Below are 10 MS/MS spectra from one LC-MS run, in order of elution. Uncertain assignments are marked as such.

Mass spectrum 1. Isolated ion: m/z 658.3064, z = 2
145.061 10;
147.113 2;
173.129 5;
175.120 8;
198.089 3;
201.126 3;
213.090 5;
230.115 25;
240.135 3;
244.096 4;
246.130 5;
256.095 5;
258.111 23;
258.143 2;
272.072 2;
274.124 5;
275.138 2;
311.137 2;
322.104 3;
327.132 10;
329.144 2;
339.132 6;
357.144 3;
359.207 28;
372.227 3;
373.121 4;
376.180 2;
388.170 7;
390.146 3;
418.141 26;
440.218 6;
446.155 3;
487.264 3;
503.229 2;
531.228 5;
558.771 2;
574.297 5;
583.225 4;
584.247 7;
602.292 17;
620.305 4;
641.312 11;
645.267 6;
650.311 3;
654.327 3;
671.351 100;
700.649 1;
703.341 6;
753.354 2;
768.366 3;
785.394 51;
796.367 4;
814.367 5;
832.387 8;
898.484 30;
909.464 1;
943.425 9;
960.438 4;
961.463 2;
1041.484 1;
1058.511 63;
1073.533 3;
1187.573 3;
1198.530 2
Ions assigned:
y6: 671.35
y9: 1058.51
y7: 785.39
y8: 898.48
y3: 359.21
b3: 418.14
a2: 230.12
b2: 258.11
y1: 175.12
C[Carbamidomethyl]LN internal: 388.17
b5: 645.27
b4: 531.23
C[Carbamidomethyl]L internal: 274.12
y5: 574.30
C[Carbamidomethyl]L-CO internal: 246.13
a3: 390.15
y7-NH3: 768.37
y4: 487.26
y6-NH3: 654.33
a4: 503.23
y9-NH3: 1041.48
Possible identities:
1) [Carbamidomethyl]-AEC[Carbamidomethyl]LNPSQPSR | 70%
2) other | 30%

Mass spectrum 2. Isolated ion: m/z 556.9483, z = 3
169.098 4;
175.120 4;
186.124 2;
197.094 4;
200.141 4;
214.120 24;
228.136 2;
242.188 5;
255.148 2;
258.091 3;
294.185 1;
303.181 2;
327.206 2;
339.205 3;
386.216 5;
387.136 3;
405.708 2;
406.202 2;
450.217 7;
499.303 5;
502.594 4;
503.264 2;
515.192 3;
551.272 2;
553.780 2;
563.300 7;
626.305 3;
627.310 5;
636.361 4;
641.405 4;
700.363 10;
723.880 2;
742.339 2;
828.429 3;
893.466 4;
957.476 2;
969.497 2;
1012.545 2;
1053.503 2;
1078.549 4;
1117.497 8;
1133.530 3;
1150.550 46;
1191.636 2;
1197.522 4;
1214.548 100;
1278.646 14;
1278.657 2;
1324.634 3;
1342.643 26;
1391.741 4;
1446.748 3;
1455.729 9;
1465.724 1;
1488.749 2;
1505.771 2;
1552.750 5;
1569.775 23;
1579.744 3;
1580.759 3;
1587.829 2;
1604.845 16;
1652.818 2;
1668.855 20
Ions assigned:
b3: 214.12
y6(2+): 386.22
y19-NH3 13C: 1580.76
y7: 828.43
y19-NH3: 1579.74
a3: 186.12
b16-H2O(2+): 553.78
b15: 1053.50
y7-NH3(2+): 406.20
y2: 294.19
Possible identities:
1) AAAGGGGGGAAAAGRAYSFK at M+1 | 40%
2) other | 60%

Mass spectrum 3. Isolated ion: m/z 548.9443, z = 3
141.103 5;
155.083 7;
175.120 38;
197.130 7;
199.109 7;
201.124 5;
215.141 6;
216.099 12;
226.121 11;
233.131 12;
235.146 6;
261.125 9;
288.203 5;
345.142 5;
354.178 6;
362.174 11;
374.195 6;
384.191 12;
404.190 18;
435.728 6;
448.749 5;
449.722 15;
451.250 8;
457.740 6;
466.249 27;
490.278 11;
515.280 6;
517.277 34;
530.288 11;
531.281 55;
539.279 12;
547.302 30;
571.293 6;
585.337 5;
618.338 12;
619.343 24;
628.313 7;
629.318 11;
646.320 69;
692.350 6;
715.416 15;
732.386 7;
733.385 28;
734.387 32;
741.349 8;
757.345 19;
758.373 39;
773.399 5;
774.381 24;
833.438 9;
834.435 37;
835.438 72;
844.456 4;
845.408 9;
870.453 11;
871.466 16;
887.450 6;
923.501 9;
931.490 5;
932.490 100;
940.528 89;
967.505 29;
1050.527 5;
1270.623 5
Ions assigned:
y5: 646.32
b6: 758.37
y1: 175.12
y4: 517.28
y6: 774.38
y6-NH3: 757.35
y3: 404.19
b7: 871.47
b2: 216.10
b6-NH3: 741.35
y5-H2O: 628.31
b3: 345.14
Possible identities:
1) TNEK[Carbamidomethyl]VELQELNDR | 60%
2) TNEKVE[Carbamidomethyl]LQELNDR | 5%
3) other | 35%

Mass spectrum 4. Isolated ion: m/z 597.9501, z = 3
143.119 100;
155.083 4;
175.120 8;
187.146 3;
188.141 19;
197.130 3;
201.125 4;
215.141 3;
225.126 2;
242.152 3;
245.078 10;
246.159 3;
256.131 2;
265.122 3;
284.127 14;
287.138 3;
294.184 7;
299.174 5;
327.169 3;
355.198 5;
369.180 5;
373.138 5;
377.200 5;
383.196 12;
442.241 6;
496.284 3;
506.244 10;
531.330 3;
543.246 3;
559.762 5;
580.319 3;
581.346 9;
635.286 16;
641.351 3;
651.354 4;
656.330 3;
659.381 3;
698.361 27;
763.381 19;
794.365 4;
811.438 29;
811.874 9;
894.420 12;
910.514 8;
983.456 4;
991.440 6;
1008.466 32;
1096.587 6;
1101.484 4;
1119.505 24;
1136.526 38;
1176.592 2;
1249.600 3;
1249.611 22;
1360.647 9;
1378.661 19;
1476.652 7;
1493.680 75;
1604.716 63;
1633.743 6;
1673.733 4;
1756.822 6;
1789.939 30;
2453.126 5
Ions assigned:
a1: 143.12
y12: 1493.68
y13-NH3: 1604.72
y9: 1136.53
y8: 1008.47
y9-NH3: 1119.51
y6: 763.38
y11: 1378.66
y5: 635.29
y7: 894.42
y4: 506.24
DE internal: 245.08
y11-H2O: 1360.65
y1: 175.12
y12-NH3: 1476.65
y8-NH3: 991.44
y9-H2O(2+): 559.76
b2: 299.17
QDE internal: 373.14
y3: 377.20
b4: 543.25
y2: 246.16
y10: 1249.60
IQ internal: 242.15
b5: 656.33
Possible identities:
1) [Carbamidomethyl]-LQDEIQNMKEEMAR | 65%
2) other | 35%

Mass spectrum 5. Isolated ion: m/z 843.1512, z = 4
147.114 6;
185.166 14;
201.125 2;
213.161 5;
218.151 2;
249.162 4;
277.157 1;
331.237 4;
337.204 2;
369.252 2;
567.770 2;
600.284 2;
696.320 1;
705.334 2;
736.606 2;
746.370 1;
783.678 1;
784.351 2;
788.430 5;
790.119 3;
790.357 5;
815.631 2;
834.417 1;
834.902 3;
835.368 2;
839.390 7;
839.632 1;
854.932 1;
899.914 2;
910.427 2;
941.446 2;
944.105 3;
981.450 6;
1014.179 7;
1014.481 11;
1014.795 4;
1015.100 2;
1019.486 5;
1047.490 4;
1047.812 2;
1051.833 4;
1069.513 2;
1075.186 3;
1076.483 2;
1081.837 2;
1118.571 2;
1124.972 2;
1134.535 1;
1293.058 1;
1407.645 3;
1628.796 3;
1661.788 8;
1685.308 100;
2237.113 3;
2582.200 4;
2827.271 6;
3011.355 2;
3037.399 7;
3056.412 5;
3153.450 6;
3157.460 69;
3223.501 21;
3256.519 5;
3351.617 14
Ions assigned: -
Possible identities: not identified

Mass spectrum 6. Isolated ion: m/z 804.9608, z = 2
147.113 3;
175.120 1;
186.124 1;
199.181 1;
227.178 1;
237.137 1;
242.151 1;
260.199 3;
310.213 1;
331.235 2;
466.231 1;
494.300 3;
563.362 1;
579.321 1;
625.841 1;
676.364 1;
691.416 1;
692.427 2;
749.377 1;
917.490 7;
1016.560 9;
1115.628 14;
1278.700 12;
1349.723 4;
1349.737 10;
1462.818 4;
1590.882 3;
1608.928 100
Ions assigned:
precursor: 1608.93
b10: 1115.63
b11: 1278.70
b9: 1016.56
b8: 917.49
b12: 1349.72
b13: 1462.82
y1: 147.11
y4: 494.30
y2: 260.20
y3: 331.24
y6: 692.43
Possible identities:
1) RK[Methyl]TVTAMDVVYALK | 30%
2) RKTVTAMD[Methyl]VVYALK | 5%
3) other | 65%

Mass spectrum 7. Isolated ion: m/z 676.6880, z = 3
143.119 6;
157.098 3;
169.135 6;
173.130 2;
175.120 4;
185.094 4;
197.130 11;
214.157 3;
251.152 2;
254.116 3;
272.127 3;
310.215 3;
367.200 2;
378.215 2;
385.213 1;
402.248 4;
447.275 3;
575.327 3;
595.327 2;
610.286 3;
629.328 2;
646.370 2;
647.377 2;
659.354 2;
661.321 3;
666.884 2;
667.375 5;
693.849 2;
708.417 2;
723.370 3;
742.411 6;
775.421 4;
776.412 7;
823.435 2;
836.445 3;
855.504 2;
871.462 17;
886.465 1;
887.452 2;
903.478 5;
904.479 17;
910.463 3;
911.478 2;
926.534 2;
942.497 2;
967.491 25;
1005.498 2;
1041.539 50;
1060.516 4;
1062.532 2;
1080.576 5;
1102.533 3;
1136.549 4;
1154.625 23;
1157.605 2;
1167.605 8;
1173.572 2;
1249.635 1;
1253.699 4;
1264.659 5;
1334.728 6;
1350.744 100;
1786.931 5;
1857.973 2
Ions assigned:
y6: 871.46
immonium K(ac): 143.12
b6: 742.41
y1: 175.12
b3-NH3(2+): 185.09
y4: 661.32
y8: 1102.53
b7: 855.50
b10: 1157.61
b5: 629.33
y9: 1173.57
b8: 926.53
y7: 942.50
Possible identities:
1) SK[Acetyl]QDKILAC[Carbamidomethyl]APLYHWR | 15%
2) SKQDK[Acetyl]ILAC[Carbamidomethyl]APLYHWR | 10%
3) [Acetyl]-SKQDKILAC[Carbamidomethyl]APLYHWR | 10%
4) other | 65%

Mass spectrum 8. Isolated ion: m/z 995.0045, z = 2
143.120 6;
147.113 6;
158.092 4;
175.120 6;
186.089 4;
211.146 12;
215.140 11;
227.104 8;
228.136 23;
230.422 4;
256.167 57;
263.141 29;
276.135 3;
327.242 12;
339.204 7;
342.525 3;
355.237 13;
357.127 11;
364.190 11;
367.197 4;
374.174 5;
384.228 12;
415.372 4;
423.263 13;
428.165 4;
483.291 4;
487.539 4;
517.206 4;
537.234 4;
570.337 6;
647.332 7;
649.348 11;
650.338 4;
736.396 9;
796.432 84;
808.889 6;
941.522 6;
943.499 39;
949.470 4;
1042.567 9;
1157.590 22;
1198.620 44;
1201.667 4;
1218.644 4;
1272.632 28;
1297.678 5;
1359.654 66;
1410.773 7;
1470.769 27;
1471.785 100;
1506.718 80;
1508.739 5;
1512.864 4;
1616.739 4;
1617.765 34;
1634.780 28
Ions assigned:
y6: 796.43
y12: 1506.72
y11: 1359.65
b3: 256.17
y7: 943.50
y13-NH3: 1617.77
y13: 1634.78
y10: 1272.63
VQ internal: 228.14
y9: 1157.59
b4: 355.24
y3: 423.26
GVVQ internal: 384.23
a4: 327.24
y8: 1042.57
PE internal: 227.10
y13-H2O(2+): 808.89
y1: 147.11
y4: 570.34
FPE internal: 374.17
PEFY internal: 537.23
b5: 483.29
QF internal: 276.14
Possible identities:
1) VGVVQFSN[Deamidated]DVFPEFYLK | 99%

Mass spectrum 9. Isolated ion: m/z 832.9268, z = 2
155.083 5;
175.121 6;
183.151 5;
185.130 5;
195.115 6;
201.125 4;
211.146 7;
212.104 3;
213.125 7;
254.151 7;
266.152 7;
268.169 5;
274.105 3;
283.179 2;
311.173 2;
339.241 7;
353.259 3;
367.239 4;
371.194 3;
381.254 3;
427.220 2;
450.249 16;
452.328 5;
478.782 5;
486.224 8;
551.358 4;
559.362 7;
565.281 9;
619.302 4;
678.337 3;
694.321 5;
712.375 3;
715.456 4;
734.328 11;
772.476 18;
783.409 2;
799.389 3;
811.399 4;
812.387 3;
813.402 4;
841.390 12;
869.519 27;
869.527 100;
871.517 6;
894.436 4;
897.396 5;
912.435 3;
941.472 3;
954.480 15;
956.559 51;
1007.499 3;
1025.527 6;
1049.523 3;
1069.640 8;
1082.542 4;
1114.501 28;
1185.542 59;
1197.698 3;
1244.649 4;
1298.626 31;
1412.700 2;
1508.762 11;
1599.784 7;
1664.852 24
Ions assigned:
y9: 1185.54
y10: 1298.63
y8: 1114.50
precursor: 1664.85
y3: 450.25
y7: 954.48
y6: 841.39
y12: 1508.76
y4: 565.28
b3: 254.15
a4: 339.24
y1: 175.12
y5: 694.32
GPL internal: 268.17
b6: 551.36
b4: 367.24
GPLL internal: 381.25
y13(2+): 783.41
Possible identities:
1) VGPLLAC[Carbamidomethyl]LFEN[Deamidated]QFR | 98%

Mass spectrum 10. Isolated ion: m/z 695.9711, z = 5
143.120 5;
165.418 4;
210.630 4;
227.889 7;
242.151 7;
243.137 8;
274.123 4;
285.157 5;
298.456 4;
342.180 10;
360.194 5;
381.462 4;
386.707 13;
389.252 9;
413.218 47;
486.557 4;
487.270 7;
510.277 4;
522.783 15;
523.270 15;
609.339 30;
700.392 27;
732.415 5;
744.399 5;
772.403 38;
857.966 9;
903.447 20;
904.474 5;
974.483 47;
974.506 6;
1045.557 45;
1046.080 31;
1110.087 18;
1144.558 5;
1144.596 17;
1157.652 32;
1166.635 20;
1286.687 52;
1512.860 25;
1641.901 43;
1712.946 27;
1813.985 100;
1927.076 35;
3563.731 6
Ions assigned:
y17: 1813.99
y12: 1286.69
b5: 413.22
b10: 974.48
y15: 1641.90
b8: 772.40
y18: 1927.08
y11: 1157.65
b7: 609.34
y16: 1712.95
y13(2+): 700.39
y14: 1512.86
b9: 903.45
y21(2+): 1166.64
y20(2+): 1110.09
b12: 1144.60
y10(2+): 522.78
b4: 342.18
y3: 389.25
LE internal: 243.14
y9(2+): 487.27
AAV internal: 242.15
b3: 285.16
PVY internal: 360.19
MAA internal: 274.12
Possible identities:
1) [Carbamidomethyl]-VGAGAPVYMAAVLEYLTAEILELAGNAARDNKK | 75%
2) other | 25%

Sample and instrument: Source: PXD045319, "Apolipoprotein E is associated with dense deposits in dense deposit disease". The sample material stems from Homo sapiens. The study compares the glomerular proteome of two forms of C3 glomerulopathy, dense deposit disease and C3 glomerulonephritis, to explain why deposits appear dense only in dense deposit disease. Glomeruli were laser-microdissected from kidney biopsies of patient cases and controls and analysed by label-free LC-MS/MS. Sample details: material: laser-microdissected glomeruli (FFPE kidney biopsy); clinical group: C3 glomerulonephritis. The protease here was trypsin.